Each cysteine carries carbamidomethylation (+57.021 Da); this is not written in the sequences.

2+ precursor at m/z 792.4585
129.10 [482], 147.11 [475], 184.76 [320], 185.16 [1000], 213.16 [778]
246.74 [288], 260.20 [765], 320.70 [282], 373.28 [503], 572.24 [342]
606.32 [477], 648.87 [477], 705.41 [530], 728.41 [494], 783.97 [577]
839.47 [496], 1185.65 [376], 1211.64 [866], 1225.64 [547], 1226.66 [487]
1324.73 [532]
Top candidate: VLAVNRGEKEDILK
Estimated probability: 90%
Chemical formula: C69H122N20O22
Precursor error: -1.1 ppm
Share of listed intensity explained: 62%
Backbone bonds with an ion: 5 of 13
From protein: RNA helicase (BATR1942_21115, A0ABM5M4F1)
Protein positions: 226-239
Species: Bacillus atrophaeus
Neutral mass: 1582.902 Da
Assigned peaks:
  147.11 y1
  260.20 y2
  373.28 y3
  213.16 b2
  839.47 b8
  1211.64 b11
  606.32 b11++
  1324.73 b12
  129.10 y1-H2O
  728.41 y6-NH3
  185.16 a2

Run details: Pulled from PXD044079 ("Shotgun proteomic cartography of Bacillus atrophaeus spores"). Taxonomy: Bacillus atrophaeus ATCC 9372. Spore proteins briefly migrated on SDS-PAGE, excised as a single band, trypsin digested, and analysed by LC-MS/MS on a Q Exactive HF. The sample: strain: ATCC 9372; material: spores; extract: SDS-PAGE single band, trypsin digest. Enzyme: trypsin. For these measurements the instrument was Q Exactive HF.